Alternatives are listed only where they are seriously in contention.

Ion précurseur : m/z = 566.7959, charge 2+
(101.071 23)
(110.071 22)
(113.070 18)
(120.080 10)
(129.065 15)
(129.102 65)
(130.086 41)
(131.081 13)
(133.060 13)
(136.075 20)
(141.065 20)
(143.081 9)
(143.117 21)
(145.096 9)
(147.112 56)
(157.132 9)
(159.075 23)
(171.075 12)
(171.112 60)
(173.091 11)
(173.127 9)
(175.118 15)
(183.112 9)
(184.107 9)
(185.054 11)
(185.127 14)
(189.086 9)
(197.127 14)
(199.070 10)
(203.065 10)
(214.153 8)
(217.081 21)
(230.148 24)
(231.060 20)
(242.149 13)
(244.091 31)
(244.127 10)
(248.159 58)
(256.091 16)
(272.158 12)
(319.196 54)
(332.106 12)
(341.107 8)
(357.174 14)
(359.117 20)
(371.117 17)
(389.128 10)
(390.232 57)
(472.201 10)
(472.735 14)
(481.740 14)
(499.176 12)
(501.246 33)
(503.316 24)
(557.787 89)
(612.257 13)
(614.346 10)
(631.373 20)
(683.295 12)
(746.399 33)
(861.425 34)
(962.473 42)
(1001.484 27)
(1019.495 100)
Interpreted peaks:
m/z 147.112: y1
m/z 248.159: y2
m/z 319.196: y3
m/z 390.232: y4
m/z 503.316: y5
m/z 631.373: y6
m/z 746.399: y7
m/z 861.425: y8
m/z 962.473: y9
m/z 481.740: y9 2+
m/z 1019.495: y10
m/z 171.112: b2
m/z 272.158: b3
m/z 129.102: y1-H2O
m/z 130.086: y1-NH3
m/z 230.148: y2-H2O
m/z 614.346: y6-NH3
m/z 472.735: y9-H2O 2+
m/z 1001.484: y10-H2O
m/z 501.246: y10-H2O 2+
m/z 612.257: b6-H2O
m/z 143.117: a2
m/z 557.787: precursor-H2O 2+
m/z 131.081: internal GT-CO
m/z 141.065: internal GT-H2O
m/z 143.081: internal AA
m/z 145.096: internal AT-CO
m/z 157.132: internal LA-CO
m/z 159.075: internal GT
m/z 173.091: internal AT
m/z 185.127: internal LA
m/z 189.086: internal TD-CO
m/z 199.070: internal TD-H2O
m/z 203.065: internal DD-CO
m/z 214.153: internal QL-CO
m/z 217.081: internal TD
m/z 231.060: internal DD
m/z 242.149: internal QL
m/z 244.091: internal DQ
m/z 244.127: internal AAT
m/z 332.106: internal TDD
m/z 357.174: internal DQL
m/z 359.117: internal DDQ
m/z 389.128: internal GTDD
m/z 472.201: internal DDQL
m/z 101.071: imm. Q
Interpretation: IGTDDQLAATK
Confidence: secure
Modifications: none | Elemental formula: C47H81N13O19 | Mass error: +0.1 ppm | Share of listed intensity explained: 84% | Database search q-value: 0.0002 | Measured neutral mass: 1131.577 Da | Order not shown by the fragments: none

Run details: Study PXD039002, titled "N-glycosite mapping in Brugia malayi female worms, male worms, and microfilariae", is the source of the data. The specimen is from Brugia malayi. Experimental condition: material: microfilariae; time: microfilariae; treatment: PNGase F deglycosylation in 18O water; extract: total tryptic peptides (no enrichment). Proteins were cut into peptides with trypsin. How were the spectra acquired? On Q Exactive, using HCD.